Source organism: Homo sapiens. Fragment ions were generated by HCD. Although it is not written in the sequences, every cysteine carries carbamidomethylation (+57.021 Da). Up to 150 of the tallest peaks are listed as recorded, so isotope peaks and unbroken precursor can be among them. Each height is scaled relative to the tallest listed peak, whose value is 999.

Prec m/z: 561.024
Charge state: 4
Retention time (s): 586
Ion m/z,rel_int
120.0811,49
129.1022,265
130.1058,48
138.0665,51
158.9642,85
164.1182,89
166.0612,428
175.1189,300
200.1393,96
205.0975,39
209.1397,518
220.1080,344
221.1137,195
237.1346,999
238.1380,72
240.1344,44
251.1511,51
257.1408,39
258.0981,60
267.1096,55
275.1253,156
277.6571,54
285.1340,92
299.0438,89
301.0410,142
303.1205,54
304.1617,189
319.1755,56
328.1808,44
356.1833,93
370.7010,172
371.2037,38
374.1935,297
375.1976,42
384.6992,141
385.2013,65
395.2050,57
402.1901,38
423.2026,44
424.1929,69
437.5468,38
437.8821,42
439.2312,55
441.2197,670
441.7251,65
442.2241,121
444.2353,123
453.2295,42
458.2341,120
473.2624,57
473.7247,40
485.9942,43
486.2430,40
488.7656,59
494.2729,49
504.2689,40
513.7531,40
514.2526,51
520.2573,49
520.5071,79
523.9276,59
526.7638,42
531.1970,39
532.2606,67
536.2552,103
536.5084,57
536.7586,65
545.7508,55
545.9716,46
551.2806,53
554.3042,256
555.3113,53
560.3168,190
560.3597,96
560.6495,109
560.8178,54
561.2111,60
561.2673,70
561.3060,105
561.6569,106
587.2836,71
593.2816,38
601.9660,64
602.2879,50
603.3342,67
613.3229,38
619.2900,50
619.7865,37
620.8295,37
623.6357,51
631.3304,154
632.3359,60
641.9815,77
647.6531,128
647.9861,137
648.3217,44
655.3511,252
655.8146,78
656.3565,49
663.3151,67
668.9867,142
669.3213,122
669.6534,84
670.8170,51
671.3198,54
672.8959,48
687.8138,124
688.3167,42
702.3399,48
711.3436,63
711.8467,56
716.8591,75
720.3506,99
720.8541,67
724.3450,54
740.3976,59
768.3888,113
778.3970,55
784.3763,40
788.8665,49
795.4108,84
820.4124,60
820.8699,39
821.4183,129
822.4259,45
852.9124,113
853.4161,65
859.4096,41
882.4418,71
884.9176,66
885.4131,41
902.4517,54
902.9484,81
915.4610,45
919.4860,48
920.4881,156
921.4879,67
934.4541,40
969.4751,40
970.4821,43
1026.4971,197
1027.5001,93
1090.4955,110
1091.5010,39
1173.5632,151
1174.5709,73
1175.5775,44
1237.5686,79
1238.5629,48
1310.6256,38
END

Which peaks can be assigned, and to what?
[(120.08, "imm(F)"), (175.12, "y1"), (205.10, "FG internal"), (209.14, "a2"), (237.13, "b2"), (238.14, "b2 13C"), (251.15, "LH internal"), (257.14, "HF-CO internal"), (267.11, "EH internal"), (275.13, "HH internal"), (277.66, "y4++"), (285.13, "HF internal"), (304.16, "y2"), (319.18, "y5-H2O++"), (328.18, "y5++"), (356.18, "b3-H2O"), (374.19, "b3"), (375.20, "b3 13C"), (395.21, "KEH internal"), (424.19, "y3-NH3"), (441.22, "y3"), (441.73, "y8-CH4SO++"), (442.22, "y3 13C"), (473.26, "b4"), (473.72, "y8++"), (494.27, "HVKE internal"), (513.75, "y10-CH4SO++"), (514.25, "y10-CH4SO++ 13C"), (532.26, "KEHH internal"), (536.26, "y18++++"), (536.51, "y18++++ 13C"), (536.76, "y18++++ 13C2"), (545.75, "y10++"), (554.30, "y4"), (555.31, "y4 13C"), (587.28, "y11-CH4SO++"), (619.29, "y11++"), (619.79, "y11++ 13C"), (655.35, "y5"), (655.81, "y12-CH4SO++"), (656.36, "y5 13C"), (668.99, "y17+++"), (669.32, "y17+++ 13C"), (669.65, "y17+++ 13C2"), (687.81, "y12++"), (688.32, "y12++ 13C"), (711.34, "b13-H2O++"), (711.85, "b13-H2O++ 13C"), (720.35, "b13++"), (720.85, "b13++ 13C"), (784.38, "y6-H2O"), (788.87, "y14-CH4SO++"), (795.41, "y7-CH4SO"), (820.87, "y14++"), (852.91, "y15-CH4SO++"), (853.42, "y15-CH4SO++ 13C"), (859.41, "y7"), (882.44, "y8-CH4SO"), (884.92, "y15++"), (885.41, "y15++ 13C"), (902.45, "y16-CH4SO++"), (902.95, "y16-CH4SO++ 13C"), (934.45, "y16++"), (969.48, "y9-CH4SO"), (970.48, "y9-CH4SO 13C"), (1026.50, "y10-CH4SO"), (1027.50, "y10-CH4SO 13C"), (1090.50, "y10"), (1091.50, "y10 13C"), (1173.56, "y11-CH4SO"), (1174.57, "y11-CH4SO 13C"), (1175.58, "y11-CH4SO 13C2"), (1237.57, "y11"), (1238.56, "y11 13C"), (1310.63, "y12-CH4SO")]

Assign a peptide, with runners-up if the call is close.
VHHVKEHHFGSSGM[+15.9949]TLHER
How sure: secure